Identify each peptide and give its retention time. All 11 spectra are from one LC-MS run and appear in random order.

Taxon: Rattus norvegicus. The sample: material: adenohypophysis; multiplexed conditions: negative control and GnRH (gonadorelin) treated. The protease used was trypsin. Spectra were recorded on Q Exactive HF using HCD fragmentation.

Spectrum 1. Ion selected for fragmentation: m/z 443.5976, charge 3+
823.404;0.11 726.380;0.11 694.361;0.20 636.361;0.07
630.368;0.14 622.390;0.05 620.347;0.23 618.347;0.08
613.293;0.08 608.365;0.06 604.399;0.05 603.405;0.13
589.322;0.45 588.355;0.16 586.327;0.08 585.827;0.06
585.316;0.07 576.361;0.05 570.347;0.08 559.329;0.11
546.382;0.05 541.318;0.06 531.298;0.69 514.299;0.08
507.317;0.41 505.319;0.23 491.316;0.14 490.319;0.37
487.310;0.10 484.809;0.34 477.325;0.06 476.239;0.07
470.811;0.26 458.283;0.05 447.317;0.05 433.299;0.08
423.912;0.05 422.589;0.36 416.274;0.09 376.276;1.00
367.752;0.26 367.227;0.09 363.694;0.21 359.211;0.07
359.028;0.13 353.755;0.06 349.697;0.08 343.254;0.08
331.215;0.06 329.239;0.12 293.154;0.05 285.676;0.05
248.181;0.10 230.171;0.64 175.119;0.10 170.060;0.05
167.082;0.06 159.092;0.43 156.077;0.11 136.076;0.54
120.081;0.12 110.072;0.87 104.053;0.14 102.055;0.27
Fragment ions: y1 at 376.276, y2 at 490.319, y3 at 603.405, b3 at 589.322, b4 at 726.380, b4²⁺ at 363.694, immonium M at 104.053, immonium H at 110.072, cleaved tag at 230.171
Candidate: (+229.16)-MLDHLNK(+229.16) 90%
Another precursor seems to contribute: (+229.16)-VSDYEMK(+229.16), 3+, precursor 443.91. Ions: b2 at 416.274, y2 at 507.317, b3 at 531.298, y3 at 636.361, b4 at 694.361, b5 at 823.404
Recorded at 28.7 min

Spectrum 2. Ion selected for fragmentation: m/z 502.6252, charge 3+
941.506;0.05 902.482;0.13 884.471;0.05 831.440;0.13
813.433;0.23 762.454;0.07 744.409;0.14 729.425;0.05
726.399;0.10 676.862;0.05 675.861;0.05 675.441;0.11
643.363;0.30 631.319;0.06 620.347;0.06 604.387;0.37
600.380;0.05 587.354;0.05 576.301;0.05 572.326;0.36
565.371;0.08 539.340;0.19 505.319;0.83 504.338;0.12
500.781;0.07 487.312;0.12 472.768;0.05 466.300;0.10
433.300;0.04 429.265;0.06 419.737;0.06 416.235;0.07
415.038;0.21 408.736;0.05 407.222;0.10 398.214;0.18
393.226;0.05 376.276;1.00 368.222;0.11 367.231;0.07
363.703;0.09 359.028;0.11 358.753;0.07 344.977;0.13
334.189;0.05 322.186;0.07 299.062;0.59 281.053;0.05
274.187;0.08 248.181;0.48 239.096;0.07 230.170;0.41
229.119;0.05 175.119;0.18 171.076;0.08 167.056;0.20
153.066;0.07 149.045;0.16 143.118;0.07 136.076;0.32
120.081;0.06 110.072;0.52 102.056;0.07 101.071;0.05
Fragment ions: y1 at 376.276, y2 at 505.319, y3 at 604.387, y5 at 762.454, b4 at 572.326, b5 at 643.363, b6 at 744.409, b7 at 831.440, b8 at 902.482, y2-H2O at 487.312, y3-NH3 at 587.354, b6-H2O at 726.399, b7-H2O at 813.433, b8-H2O at 884.471, immonium E at 102.056, cleaved tag at 230.170
Candidate: (+229.16)-VGGEATSAVEK(+229.16) 99%
Recorded at 25.0 min

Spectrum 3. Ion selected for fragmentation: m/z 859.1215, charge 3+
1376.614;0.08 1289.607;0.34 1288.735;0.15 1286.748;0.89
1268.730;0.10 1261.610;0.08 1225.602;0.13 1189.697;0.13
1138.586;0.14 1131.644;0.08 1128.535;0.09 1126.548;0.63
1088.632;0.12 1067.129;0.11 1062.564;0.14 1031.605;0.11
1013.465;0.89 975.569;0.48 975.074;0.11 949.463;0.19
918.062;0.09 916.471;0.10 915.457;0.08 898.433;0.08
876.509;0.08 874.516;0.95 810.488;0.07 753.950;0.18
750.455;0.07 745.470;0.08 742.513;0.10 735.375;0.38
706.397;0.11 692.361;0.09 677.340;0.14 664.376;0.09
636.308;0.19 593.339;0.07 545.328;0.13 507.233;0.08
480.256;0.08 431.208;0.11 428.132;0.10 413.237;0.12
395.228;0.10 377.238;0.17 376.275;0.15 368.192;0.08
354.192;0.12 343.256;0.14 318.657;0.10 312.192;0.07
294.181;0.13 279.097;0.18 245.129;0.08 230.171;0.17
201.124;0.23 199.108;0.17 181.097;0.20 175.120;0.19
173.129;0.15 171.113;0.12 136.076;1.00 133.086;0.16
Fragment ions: y1 at 175.120, y4 at 480.256, y5 at 593.339, y6 at 664.376, y8 at 874.516, y9 at 975.569, y10 at 1088.632, y11 at 1189.697, y12 at 1286.748, b3 at 636.308, b4 at 735.375, b5 at 898.433, b6 at 1013.465, b7 at 1126.548, b8 at 1289.607, y12-H2O at 1268.730, b6-CH4SO at 949.463, a8 at 1261.610, int(PT-CO) at 171.113, int(PT-H2O) at 181.097, int(PT) at 199.108, int(YD) at 279.097, int(PTL-H2O) at 294.181, int(PTL) at 312.192, int(PTLT) at 413.237, immonium Y at 136.076, cleaved tag at 230.171
Candidate: (+229.16)-VC(+57.02)M(+15.99)VYDLYPTLTPLAIAYAR 99%
Recorded at 54.2 min

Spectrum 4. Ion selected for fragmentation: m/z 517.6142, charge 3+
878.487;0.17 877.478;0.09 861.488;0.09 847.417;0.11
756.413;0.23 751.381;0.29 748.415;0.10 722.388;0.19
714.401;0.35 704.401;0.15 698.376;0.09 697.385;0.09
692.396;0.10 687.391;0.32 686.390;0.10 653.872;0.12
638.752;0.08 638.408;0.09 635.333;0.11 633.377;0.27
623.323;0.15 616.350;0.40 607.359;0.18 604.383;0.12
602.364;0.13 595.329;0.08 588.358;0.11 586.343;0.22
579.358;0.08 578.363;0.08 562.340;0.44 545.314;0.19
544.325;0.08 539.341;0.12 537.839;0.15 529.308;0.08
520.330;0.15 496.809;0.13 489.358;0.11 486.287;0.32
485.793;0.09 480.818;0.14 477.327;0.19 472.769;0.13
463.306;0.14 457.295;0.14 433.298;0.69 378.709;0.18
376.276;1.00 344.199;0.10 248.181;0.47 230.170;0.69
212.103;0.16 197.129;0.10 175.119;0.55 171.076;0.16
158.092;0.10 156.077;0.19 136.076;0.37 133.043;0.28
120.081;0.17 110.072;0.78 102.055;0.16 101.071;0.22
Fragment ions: y1 at 376.276, y2 at 433.298, y3 at 562.340, y4 at 633.377, b3 at 545.314, b4 at 616.350, b5 at 687.391, b6 at 847.417, y3-H2O at 544.325, y5-NH3²⁺ at 344.199, a4 at 588.358, immonium E at 102.055, immonium C(cam) at 133.043, cleaved tag at 230.170
Candidate: (+229.16)-DSLAAC(+57.02)AAEGK(+229.16) 99%
Recorded at 27.0 min

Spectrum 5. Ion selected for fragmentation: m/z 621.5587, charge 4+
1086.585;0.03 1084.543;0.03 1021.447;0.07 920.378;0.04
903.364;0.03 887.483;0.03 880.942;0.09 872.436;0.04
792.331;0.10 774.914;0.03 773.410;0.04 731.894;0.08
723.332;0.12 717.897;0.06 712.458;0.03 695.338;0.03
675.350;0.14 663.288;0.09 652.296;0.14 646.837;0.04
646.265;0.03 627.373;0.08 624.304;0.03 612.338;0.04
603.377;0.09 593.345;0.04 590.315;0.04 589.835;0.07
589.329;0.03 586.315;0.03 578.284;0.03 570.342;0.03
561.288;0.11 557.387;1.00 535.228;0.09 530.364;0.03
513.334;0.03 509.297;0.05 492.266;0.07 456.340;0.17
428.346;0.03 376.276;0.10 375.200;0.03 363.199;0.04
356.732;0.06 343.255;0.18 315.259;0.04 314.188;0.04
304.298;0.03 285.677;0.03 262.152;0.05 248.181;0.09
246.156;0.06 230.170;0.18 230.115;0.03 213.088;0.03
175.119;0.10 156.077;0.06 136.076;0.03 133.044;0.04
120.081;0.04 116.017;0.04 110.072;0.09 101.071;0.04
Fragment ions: y1 at 175.119, y2 at 246.156, y3 at 375.200, y4 at 535.228, y5 at 663.288, y6 at 792.331, y7 at 920.378, y8 at 1021.447, y11²⁺ at 774.914, y13²⁺ at 880.942, b2 at 492.266, b3 at 652.296, b4 at 723.332, b7²⁺ at 646.837, b8²⁺ at 675.350, b9²⁺ at 731.894, y5-NH3 at 646.265, y7-NH3 at 903.364, y13-NH3²⁺ at 872.436, b10-H2O²⁺ at 773.410, a3 at 624.304, a4 at 695.338, int(PDK(+229.16)) at 570.342, immonium Q at 101.071, immonium F at 120.081, immonium C(cam) at 133.044, cleaved tag at 230.170
Candidate: (+229.16)-FDC(+57.02)APDK(+229.16)GITQEQC(+57.02)EAR 99%
Recorded at 28.5 min

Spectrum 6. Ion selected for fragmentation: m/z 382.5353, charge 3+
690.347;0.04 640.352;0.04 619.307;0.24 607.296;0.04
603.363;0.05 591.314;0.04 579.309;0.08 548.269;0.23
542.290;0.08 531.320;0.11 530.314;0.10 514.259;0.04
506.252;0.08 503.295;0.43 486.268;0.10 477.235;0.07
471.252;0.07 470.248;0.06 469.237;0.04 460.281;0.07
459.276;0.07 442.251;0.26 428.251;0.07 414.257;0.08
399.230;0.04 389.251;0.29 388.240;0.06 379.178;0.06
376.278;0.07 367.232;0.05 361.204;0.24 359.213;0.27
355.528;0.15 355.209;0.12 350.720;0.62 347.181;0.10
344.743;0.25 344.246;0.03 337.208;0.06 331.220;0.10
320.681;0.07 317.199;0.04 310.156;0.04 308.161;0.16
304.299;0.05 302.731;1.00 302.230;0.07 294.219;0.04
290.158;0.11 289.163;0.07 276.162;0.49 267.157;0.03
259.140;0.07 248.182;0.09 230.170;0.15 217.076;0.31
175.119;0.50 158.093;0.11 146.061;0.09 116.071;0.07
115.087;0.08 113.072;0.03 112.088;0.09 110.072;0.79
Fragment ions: y1 at 175.119, y3 at 389.251, y4 at 503.295, y5 at 640.352, y5²⁺ at 320.681, b1 at 359.213, b2 at 506.252, b4²⁺ at 379.178, y1-NH3 at 158.093, y2-NH3 at 259.140, y4-NH3 at 486.268, b2-CH4SO at 442.251, b3-CH4SO at 579.309, b6-H2O²⁺ at 477.235, a1 at 331.220, precursor-CH4SO³⁺ at 361.204, immonium H at 110.072, immonium R-NH3 at 112.088, cleaved tag at 230.170
Candidate: (+229.16)-EM(+15.99)HNLTR 99%
Recorded at 7.4 min

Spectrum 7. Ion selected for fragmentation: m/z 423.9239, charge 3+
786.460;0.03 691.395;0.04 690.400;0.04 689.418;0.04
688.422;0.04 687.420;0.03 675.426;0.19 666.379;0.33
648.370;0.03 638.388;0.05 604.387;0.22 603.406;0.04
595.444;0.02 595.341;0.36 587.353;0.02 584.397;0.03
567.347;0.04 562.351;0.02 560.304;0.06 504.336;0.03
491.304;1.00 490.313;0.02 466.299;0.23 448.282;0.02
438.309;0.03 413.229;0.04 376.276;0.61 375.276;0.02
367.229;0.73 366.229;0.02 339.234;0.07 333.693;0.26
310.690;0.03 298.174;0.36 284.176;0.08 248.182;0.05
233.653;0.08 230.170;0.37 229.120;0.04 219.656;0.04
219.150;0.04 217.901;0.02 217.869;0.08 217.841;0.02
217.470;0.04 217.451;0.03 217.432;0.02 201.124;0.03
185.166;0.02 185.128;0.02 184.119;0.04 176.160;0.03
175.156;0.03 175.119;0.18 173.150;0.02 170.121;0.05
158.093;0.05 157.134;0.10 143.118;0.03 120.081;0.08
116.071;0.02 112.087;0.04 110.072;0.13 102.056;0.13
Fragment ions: y1 at 376.276, y2 at 491.304, y3 at 604.387, y4 at 675.426, b1 at 367.229, b1²⁺ at 184.119, b2 at 466.299, b2²⁺ at 233.653, b3 at 595.341, b3²⁺ at 298.174, b4 at 666.379, b4²⁺ at 333.693, y5-H2O at 786.460, b4-H2O at 648.370, a1 at 339.234, a3 at 567.347, a4 at 638.388, int(AI-CO) at 157.134, int(AI) at 185.128, int(VE-CO) at 201.124, int(VE) at 229.120, immonium E at 102.056, immonium H at 110.072, cleaved tag at 230.170
Candidate: (+229.16)-HVEAIDK(+229.16) 99%
Recorded at 19.4 min

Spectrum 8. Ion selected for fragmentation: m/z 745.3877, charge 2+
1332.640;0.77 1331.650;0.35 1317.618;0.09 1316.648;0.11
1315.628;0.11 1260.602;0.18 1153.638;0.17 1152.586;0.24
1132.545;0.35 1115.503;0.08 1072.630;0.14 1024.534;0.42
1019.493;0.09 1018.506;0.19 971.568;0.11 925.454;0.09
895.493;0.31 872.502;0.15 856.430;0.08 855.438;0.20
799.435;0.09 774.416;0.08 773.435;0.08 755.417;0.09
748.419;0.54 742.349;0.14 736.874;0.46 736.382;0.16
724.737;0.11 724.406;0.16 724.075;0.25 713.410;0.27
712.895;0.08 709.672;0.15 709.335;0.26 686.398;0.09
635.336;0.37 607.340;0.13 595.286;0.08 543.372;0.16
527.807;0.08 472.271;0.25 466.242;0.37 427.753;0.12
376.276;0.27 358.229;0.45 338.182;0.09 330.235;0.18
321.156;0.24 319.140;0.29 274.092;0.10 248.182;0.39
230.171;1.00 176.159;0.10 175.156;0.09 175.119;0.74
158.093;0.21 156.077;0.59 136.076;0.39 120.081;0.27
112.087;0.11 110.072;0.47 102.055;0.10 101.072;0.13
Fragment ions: y1 at 175.119, y2 at 338.182, y3 at 466.242, y4 at 595.286, y5 at 742.349, y6 at 855.438, y7 at 1018.506, y8 at 1132.545, b1 at 358.229, b2 at 472.271, b3 at 635.336, b4 at 748.419, b5 at 895.493, b6 at 1024.534, b7 at 1152.586, y1-NH3 at 158.093, y2-NH3 at 321.156, y8-NH3 at 1115.503, a1 at 330.235, a3 at 607.340, precursor-H2O²⁺ at 736.382, precursor-NH3²⁺ at 736.874, immonium Q at 101.072, immonium E at 102.055, immonium R-NH3 at 112.087, immonium F at 120.081, immonium Y at 136.076, cleaved tag at 230.171
Candidate: (+229.16)-QNYLFEQYR 99%
Recorded at 36.1 min

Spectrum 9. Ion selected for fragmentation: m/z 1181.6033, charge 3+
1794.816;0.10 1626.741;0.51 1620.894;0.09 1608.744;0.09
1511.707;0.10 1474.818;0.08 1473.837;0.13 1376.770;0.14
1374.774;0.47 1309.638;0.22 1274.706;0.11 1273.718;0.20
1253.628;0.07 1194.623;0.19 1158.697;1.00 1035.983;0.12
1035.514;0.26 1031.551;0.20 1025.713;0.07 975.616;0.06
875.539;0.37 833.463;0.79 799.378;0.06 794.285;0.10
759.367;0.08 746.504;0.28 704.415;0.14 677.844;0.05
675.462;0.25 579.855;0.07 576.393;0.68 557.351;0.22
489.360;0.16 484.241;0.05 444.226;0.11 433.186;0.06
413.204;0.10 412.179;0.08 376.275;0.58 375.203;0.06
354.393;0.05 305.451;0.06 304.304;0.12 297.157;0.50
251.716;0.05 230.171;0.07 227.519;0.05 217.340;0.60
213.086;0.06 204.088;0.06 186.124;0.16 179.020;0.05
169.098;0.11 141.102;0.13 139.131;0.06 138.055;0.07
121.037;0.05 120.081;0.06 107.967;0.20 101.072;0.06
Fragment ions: y1 at 376.275, y2 at 489.360, y3 at 576.393, y4 at 675.462, y5 at 746.504, y6 at 875.539, y9 at 1158.697, y9²⁺ at 579.855, y10 at 1273.718, y11 at 1374.774, y12 at 1473.837, y13 at 1620.894, b3 at 557.351, b4 at 704.415, b5 at 833.463, b7 at 1031.551, b8 at 1194.623, b9 at 1309.638, b11 at 1511.707, b12 at 1626.741, b14 at 1794.816, b12-H2O at 1608.744, int(PA-CO) at 141.102, int(PA) at 169.098, int(DP) at 213.086, int(PAQ) at 297.157, int(QFV) at 375.203, int(DPAQ) at 412.179, int(VTDP) at 413.204, int(PAQF) at 444.226, int(PSVEA) at 484.241, immonium Q at 101.072, immonium F at 120.081, cleaved tag at 230.171
Candidate: (+229.16)-LVDFEPTYDSDDPAQFVTDPSVEAVSIK(+229.16) 99%
Recorded at 52.3 min

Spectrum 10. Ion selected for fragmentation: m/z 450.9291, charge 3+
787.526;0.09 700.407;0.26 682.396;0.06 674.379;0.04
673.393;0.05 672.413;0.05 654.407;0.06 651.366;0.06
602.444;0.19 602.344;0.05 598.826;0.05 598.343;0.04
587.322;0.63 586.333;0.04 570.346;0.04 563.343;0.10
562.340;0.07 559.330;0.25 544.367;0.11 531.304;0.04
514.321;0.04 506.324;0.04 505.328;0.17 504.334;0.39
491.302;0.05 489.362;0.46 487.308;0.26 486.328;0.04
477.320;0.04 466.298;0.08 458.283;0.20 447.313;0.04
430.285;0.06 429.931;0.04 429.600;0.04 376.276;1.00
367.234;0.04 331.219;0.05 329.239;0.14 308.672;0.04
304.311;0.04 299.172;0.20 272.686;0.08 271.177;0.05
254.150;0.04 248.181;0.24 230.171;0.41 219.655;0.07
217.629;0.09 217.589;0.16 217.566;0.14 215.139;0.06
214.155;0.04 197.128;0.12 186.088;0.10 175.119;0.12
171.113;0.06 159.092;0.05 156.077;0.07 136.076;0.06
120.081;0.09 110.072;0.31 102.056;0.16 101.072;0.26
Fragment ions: y1 at 376.276, y2 at 504.334, y3 at 651.366, b1 at 329.239, b2 at 458.283, b3 at 587.322, b4 at 700.407, y2-NH3 at 487.308, b4-H2O at 682.396, a2 at 430.285, a3 at 559.330, a4 at 672.413, immonium Q at 101.072, immonium E at 102.056, cleaved tag at 230.171
Candidate: (+229.16)-VEEIM(+15.99)QK(+229.16) 99%
Recorded at 25.9 min

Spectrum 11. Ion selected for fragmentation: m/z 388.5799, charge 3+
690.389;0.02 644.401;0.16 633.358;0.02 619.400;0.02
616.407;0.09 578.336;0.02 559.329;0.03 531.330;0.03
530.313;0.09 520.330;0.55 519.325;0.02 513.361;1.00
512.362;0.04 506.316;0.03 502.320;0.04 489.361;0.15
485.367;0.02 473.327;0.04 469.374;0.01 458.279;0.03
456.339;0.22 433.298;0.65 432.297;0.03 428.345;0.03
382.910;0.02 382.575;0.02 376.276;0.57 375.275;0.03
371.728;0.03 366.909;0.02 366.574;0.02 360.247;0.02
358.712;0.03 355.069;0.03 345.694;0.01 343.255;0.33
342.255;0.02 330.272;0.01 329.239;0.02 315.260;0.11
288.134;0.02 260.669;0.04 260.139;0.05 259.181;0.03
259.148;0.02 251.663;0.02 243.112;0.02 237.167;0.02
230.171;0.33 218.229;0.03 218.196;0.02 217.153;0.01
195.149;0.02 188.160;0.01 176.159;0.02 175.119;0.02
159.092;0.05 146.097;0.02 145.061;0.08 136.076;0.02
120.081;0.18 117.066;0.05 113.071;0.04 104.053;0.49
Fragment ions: y1 at 376.276, y2 at 433.298, y2²⁺ at 217.153, y3 at 520.330, y3²⁺ at 260.669, b1 at 343.255, b2 at 456.339, b3 at 513.361, b4 at 644.401, y3-H2O at 502.320, y3-H2O²⁺ at 251.663, y4-H2O at 633.358, y5-H2O at 690.389, y5-H2O²⁺ at 345.694, a1 at 315.260, a2 at 428.345, a3 at 485.367, a4 at 616.407, precursor-H2O³⁺ at 382.575, int(SG-CO) at 117.066, int(SG) at 145.061, immonium M at 104.053, cleaved tag at 230.171, precursor-H2O³⁺ isotope at 382.910
Candidate: (+229.16)-LLGMSGK(+229.16) 99%
Recorded at 37.6 min